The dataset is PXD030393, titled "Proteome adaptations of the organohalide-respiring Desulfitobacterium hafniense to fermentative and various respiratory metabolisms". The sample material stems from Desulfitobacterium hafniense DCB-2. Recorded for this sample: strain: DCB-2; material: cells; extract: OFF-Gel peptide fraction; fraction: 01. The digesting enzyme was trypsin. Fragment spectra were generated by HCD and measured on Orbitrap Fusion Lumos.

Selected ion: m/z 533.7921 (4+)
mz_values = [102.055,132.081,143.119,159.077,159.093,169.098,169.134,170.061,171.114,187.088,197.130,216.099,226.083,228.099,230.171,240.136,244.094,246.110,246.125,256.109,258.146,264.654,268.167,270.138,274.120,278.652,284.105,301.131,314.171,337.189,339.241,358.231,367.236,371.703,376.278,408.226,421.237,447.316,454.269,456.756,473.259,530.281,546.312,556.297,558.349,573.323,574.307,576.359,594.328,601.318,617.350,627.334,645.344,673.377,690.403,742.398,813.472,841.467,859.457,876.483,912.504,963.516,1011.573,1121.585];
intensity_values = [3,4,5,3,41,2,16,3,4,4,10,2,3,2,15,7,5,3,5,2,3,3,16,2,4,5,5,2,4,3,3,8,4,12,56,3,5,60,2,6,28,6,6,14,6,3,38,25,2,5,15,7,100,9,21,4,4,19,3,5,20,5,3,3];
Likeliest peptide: [TMT6plex]-QDTAPVAVSASWNEAK[TMT6plex], probability 0.99
Mods: a TMT 6/10/11-plex tag on the N-terminus and a TMT 6/10/11-plex tag on K16 | Monoisotopic mass: 2131.1315 Da | Precursor mass error: +3.6 ppm | Organism: Desulfitobacterium hafniense | Neutral mass: 2131.139 Da
Peak assignments:
* 645.344 = b4
* 447.316 = y2
* 376.278 = y1
* 159.093 = immonium W
* 574.307 = b3
* 473.259 = b2
* 576.359 = y3
* 690.403 = y4
* 912.504 = b7
* 841.467 = b6
* 268.167 = int. APV
* 169.134 = int. PV-CO
* 230.171 = intact tag
* 617.350 = a4
* 556.297 = b3-H2O
* 197.130 = int. PV
* 673.377 = y4-NH3
* 358.231 = b1
* 240.136 = int. AVS-H2O
* 627.334 = b4-H2O
* 558.349 = y3-H2O
* 546.312 = a3
* 143.119 = int. VA-CO
* 246.125 = int. SW-CO
* 963.516 = y6
* 244.094 = int. NE
* 876.483 = y5
* 274.120 = int. SW
* 171.114 = int. VA
* 813.472 = a6
* 367.236 = int. PVAV
* 742.398 = b5
* 258.146 = int. AVS
* 226.083 = int. NE-H2O
* 159.077 = int. SA
* 246.110 = int. SAS
* 102.055 = immonium E
* 337.189 = y4-NH3 2+
* 1121.585 = y8
* 1011.573 = b8
* 859.457 = y5-NH3
* 228.099 = int. SAS-H2O
* 256.109 = int. SW-H2O
* 454.269 = int. PVAVS
* 169.098 = int. AP
* 216.099 = int. NE-CO
* 301.131 = int. WN